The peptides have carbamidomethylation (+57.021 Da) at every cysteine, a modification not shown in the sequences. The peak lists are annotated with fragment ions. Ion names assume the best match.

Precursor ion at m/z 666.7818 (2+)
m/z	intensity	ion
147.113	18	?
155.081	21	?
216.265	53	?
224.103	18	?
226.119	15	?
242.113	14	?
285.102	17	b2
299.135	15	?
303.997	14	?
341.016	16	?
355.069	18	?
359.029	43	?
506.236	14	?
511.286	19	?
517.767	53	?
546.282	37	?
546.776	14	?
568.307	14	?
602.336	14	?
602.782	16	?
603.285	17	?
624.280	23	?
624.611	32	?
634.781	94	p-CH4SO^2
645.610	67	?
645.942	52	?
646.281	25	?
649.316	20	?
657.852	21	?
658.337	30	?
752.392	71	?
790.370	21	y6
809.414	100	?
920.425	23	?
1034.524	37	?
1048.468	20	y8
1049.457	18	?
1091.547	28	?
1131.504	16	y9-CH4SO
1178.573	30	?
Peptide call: HM[Oxidation]EEPLEM[Oxidation]ER
Reliability: 60%
Precursor neutral mass: 1331.549 Da

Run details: Material from Bos taurus was analysed. Experimental condition: material: testes parenchyma. The peptides result from digestion with trypsin. Data were collected with HCD fragmentation on Q Exactive.